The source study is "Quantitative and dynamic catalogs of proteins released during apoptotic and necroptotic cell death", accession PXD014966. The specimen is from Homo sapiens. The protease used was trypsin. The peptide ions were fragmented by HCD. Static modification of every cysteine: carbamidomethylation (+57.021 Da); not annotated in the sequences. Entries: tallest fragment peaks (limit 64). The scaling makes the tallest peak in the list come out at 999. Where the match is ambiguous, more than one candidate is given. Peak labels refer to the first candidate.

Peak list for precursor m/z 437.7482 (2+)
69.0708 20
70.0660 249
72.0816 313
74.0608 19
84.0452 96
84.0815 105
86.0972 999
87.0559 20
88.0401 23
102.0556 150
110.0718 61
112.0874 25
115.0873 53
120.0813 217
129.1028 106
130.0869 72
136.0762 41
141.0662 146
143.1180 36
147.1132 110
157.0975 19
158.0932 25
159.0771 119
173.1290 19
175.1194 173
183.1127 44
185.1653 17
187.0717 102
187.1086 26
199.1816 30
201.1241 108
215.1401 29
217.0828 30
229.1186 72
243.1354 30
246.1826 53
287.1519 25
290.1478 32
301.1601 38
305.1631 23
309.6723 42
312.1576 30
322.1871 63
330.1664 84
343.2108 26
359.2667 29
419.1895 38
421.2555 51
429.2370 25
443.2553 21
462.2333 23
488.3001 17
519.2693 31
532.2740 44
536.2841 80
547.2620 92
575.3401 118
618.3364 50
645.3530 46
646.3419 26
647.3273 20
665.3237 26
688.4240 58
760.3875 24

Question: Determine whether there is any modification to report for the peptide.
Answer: None to report.

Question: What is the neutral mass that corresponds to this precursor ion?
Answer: M = (m/z − 1.00728) × 2 = 873.482 Da.

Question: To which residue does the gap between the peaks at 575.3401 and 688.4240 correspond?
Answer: With a residue mass of 113.0841, leucine or isoleucine (L/I) matches the gap of 113.0839.

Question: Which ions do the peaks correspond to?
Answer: y1 = 147.11, y2 = 246.18, y3 = 359.27, y5 = 575.34, y6 = 688.42, b2 = 187.07, y1-H2O = 129.10, y1-NH3 = 130.09, a2 = 159.08, p-NH3++ = 429.24, internal-LS-CO = 173.13, internal-LS-H2O = 183.11, internal-LS = 201.12, internal-EL-CO = 215.14, internal-SE = 217.08, internal-DL = 229.12, internal-EL = 243.14, internal-LSE-H2O = 312.16, internal-LSE = 330.17, immonium V = 72.08, immonium E-H2O = 84.05, immonium K-NH3 = 84.08, immonium L/I = 86.10, immonium D = 88.04, immonium E = 102.06

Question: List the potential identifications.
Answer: ADLSELVK
Confidence: 0.99

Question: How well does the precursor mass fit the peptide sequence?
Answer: We calculate m/z 437.7477, so the error is +1.3 ppm.

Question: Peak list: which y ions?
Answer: y1, y2, y3, y5 and y6.